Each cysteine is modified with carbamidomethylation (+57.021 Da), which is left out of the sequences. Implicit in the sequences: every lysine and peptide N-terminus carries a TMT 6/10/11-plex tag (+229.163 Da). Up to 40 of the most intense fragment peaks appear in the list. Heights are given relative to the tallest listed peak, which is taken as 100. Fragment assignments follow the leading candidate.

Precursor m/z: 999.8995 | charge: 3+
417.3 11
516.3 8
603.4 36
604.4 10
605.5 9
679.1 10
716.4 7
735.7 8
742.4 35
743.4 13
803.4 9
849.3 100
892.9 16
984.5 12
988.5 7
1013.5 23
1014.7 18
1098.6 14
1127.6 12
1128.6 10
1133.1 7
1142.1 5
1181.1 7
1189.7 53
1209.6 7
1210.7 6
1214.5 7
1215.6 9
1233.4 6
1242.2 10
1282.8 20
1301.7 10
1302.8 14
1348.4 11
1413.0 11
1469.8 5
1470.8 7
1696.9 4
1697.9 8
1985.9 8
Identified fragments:
| m/z | ion |
|---|---|
| 417.3 | y3 |
| 516.3 | y4 |
| 603.4 | y5 |
| 604.4 | y5 iso1 |
| 679.1 | b10 2+ |
| 716.4 | y6 |
| 735.7 | b11 2+ |
| 742.4 | b5 |
| 743.4 | b5 iso1 |
| 803.4 | y7 |
| 849.3 | b13 2+ |
| 892.9 | b14 2+ |
| 984.5 | b16-H2O 2+ or b16-NH3 2+ |
| 1013.5 | y9 |
| 1098.6 | b18 2+ |
| 1127.6 | y10 |
| 1209.6 | b9 |
| 1214.5 | y11 |
| 1301.7 | y12 |
| 1469.8 | b11 |
| 1696.9 | b13 |
Ranking:
1) IVSNVPQLEFLNLSSNPLSLSVLER [very strong, 99%]
Molecular formula: C132[13C]4H226N33[15N]O41
Precursor mass error: +0.6 ppm
Explained intensity: 62%
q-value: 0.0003
Order not fixed by the main ion series: I1-V5, P6-E9, N12-L13, P17-L18, L23-R25

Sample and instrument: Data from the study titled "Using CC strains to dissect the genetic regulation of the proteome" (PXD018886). Species of origin: Mus musculus. Liver proteomes from male and female mice of 58 Collaborative Cross inbred strains were profiled to study genetic and sex regulation of protein abundance and map protein QTLs. Samples were multiplexed in twelve TMT11plex sets with a pooled reference channel, each fractionated before LC-MS/MS. The sample: material: liver; strain: Collaborative Cross inbred strains (mixed); mixed: 10 Collaborative Cross mice of both sexes plus pooled reference channel. The proteins were cleaved with trypsin. Peptides were fragmented with CID and the spectra were recorded on Orbitrap Fusion Lumos. Fragment tolerance: 0.5 m/z.